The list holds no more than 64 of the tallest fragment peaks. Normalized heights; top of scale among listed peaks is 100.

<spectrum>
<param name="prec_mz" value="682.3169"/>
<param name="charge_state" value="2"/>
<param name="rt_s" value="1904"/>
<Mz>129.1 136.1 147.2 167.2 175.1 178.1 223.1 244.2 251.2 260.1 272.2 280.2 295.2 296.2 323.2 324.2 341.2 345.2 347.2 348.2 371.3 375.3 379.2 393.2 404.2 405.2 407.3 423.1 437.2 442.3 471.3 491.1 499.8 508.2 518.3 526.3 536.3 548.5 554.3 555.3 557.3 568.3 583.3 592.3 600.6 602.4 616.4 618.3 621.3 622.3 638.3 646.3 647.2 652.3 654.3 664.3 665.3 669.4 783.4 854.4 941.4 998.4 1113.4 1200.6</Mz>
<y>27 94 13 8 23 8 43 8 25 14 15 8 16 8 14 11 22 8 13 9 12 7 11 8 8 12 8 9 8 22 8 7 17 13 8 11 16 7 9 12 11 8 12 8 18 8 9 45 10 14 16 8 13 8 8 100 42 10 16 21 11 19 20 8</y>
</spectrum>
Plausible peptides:
#1 YSDGSANNLTH[+57.0215]K [90%]
Modifications: carbamidomethylation on H11
Chemical formula: C56H86N18O22
Error: +2.1 ppm
Matched intensity: 34%
Annotated peaks: [(147.2, "y1 +K"), (341.2, "y2 +H[+57.0215]"), (442.3, "y3 +T"), (555.3, "y4 +L"), (669.4, "y5 +N"), (783.4, "y6 +N"), (854.4, "y7 +A"), (941.4, "y8 +S"), (471.3, "y8(2+)"), (998.4, "y9 +G"), (499.8, "y9(2+)"), (1113.4, "y10 +D"), (557.3, "y10(2+)"), (1200.6, "y11 +S"), (251.2, "b2 +YS"), (423.1, "b4 +DG"), (129.1, "y1-H2O"), (323.2, "y2-H2O"), (652.3, "y5-NH3"), (548.5, "y10-H2O(2+)"), (405.2, "b4-H2O"), (223.1, "a2")]

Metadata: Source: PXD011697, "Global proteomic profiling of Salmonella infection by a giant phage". Sample source (organism): Salmonella phage SPN3US. Experimental condition: material: cells; medium: M9CA medium with glucose. Proteolytic enzyme: trypsin. Source instrument: Orbitrap Fusion Lumos. Fragments were measured at unit resolution, so match them within 0.5 m/z.